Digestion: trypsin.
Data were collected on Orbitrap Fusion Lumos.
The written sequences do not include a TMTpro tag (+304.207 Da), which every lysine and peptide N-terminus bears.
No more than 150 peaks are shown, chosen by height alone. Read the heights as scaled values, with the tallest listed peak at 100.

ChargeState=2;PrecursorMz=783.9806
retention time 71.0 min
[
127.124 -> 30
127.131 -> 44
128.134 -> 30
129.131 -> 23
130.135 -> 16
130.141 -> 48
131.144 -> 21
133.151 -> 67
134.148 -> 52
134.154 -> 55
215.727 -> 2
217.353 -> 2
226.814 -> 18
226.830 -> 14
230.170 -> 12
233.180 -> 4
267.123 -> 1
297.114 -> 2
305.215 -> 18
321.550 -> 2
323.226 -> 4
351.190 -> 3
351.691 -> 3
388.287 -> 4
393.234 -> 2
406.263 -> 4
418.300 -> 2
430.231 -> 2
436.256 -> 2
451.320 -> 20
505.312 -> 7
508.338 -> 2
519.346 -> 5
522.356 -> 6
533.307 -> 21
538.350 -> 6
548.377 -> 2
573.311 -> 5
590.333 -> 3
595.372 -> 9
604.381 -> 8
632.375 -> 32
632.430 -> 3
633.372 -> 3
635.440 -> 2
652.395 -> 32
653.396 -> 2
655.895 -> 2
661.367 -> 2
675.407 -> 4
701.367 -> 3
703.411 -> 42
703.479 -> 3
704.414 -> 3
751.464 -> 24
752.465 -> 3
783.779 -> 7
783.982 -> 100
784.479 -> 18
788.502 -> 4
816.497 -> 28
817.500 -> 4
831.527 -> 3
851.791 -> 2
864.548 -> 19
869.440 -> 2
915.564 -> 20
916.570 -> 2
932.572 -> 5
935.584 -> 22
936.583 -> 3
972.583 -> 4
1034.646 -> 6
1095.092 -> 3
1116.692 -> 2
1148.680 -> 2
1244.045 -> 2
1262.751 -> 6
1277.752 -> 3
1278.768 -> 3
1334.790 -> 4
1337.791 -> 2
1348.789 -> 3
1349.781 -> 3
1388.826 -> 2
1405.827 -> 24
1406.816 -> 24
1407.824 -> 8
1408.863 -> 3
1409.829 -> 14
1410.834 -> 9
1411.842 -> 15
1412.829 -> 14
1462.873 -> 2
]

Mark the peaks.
{"127.124": "reporter", "127.131": "reporter", "128.134": "reporter", "129.131": "reporter", "130.135": "reporter", "130.141": "reporter", "131.144": "reporter", "133.151": "reporter", "134.148": "reporter", "134.154": "reporter", "305.215": "intact tag", "451.320": "y1", "505.312": "a2", "533.307": "b2", "538.350": "y2", "595.372": "y3", "604.381": "a3", "632.375": "b3", "652.395": "y4", "653.396": "y4 isotope", "703.411": "b4", "704.414": "b4 isotope", "751.464": "y5", "752.465": "y5 isotope", "783.982": "parent(2+)", "784.479": "parent(2+) isotope", "788.502": "a5", "816.497": "b5", "817.500": "b5 isotope", "864.548": "y6", "915.564": "b6", "916.570": "b6 isotope", "935.584": "y7", "936.583": "y7 isotope", "972.583": "b7", "1034.646": "y8"}

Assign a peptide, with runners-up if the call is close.
PMVAIVGGSK
Confidence in the match: firm

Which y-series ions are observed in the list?
y1, y2, y3, y4, y5, y6, y7 and y8.

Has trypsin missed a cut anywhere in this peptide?
The peptide contains none.